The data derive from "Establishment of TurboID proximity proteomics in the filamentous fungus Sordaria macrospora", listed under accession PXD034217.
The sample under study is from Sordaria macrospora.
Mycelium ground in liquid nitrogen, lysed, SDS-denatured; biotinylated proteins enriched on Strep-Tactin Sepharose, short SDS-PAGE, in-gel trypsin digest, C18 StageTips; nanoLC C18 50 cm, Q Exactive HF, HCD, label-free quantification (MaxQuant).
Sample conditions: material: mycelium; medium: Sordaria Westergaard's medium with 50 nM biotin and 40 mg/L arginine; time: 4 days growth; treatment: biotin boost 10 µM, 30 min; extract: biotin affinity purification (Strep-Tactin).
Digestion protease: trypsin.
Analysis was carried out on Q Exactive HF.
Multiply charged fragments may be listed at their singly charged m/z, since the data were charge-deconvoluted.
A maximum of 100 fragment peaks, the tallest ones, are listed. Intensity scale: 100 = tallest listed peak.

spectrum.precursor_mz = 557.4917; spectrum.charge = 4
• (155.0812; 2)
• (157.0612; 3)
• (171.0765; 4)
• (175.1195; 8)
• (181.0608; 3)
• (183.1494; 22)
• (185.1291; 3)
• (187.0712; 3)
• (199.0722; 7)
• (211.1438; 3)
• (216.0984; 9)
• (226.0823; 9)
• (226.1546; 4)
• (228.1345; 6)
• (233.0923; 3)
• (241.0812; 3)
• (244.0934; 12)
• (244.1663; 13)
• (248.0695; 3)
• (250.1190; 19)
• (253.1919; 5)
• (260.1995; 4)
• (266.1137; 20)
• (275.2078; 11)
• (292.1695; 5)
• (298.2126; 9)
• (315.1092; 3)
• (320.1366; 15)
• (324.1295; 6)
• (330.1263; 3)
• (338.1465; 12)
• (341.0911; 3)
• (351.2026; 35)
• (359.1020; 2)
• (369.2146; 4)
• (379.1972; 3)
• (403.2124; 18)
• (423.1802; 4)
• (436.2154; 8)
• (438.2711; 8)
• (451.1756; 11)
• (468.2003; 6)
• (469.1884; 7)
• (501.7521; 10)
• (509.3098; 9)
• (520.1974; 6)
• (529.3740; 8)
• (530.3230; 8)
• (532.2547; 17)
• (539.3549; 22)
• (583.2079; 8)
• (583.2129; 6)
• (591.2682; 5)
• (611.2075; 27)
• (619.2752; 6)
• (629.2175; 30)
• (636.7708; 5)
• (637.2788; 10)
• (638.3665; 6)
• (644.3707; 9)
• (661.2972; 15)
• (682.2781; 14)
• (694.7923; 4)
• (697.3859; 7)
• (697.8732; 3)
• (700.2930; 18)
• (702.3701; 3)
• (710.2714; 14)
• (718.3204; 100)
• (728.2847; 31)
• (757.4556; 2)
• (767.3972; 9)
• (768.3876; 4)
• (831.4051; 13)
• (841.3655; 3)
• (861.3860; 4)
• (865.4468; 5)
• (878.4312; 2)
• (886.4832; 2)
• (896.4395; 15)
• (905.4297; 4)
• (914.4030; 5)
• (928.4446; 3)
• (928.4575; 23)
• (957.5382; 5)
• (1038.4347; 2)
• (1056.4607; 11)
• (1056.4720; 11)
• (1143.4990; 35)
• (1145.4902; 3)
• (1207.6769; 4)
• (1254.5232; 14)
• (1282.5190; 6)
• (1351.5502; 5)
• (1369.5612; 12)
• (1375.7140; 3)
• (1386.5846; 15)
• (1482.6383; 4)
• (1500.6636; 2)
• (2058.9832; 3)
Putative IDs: {"EAHMC(+57.02)VLNESC(+57.02)EEEAYKK": "secure, 99%"}
PTMs: carbamidomethylation on C5 and carbamidomethylation on C11
Share of listed intensity explained: 33%
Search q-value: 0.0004
Protein match: 40S ribosomal protein S12 (SMACR_02194, A0A8S8ZUY9)
Location: 62-79
Neutral mass: 2225.938 Da
Residues whose order the peaks leave open: E1-H3
Peak annotations:
275.2078  y2
315.1092  b5++
320.1366  b3-H2O
338.1465  b3
438.2711  y3
451.1756  b4-H2O
469.1884  b4
509.3098  y4
611.2075  b5-H2O
629.2175  b5
636.7708  y10++
700.2930  a6
710.2714  b6-H2O
728.2847  b6
767.3972  y6
841.3655  b7
878.4312  y7-H2O
896.4395  y7
1056.4720  y8
1143.4990  y9
1254.5232  y10-H2O
1369.5612  y11-NH3
1386.5846  y11
1482.6383  y12-NH3